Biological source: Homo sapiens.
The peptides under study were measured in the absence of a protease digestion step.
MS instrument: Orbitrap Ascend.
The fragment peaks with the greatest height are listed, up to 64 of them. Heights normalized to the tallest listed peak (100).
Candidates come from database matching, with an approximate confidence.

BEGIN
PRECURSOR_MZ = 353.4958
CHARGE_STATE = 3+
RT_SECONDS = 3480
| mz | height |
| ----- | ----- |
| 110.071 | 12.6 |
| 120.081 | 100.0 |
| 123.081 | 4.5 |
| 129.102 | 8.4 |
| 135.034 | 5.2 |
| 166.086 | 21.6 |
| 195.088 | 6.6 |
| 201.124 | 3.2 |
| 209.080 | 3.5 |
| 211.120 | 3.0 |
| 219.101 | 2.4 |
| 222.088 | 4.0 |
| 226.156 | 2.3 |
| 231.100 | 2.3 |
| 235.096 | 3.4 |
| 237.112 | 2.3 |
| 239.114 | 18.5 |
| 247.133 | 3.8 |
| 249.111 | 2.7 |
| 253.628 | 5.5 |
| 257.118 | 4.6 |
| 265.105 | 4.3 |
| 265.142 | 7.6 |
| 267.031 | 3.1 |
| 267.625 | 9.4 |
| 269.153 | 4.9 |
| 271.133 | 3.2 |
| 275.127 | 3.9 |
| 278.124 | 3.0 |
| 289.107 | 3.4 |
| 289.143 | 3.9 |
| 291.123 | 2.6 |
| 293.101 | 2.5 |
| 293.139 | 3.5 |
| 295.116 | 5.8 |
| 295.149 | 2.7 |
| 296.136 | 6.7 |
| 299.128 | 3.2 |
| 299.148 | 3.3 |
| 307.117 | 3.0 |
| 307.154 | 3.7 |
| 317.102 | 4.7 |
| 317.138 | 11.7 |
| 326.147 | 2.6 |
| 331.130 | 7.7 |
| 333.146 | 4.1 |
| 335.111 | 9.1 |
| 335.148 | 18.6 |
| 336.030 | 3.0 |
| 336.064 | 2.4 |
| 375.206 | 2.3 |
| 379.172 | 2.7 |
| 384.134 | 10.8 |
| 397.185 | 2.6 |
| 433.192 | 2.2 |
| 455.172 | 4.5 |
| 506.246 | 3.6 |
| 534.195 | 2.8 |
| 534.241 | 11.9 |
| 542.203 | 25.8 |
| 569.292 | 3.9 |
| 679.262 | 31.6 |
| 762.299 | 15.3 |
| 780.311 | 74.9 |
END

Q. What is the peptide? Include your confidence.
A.
#1 THSAHMDIF (0.99)

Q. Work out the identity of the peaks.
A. imm. H (110.071); imm. F (120.081); y1 (166.086); a2 (211.120); b2 (239.114); b5²⁺ (267.625); internal HSA-H2O (278.124); internal HSA (296.136); b3 (326.147); b6²⁺ (333.146); b4-H2O (379.172); internal HMD (384.134); b4 (397.185); internal HSAH (433.192); internal AHMD (455.172); a5 (506.246); b5 (534.241); b7-H2O (762.299); b7 (780.311)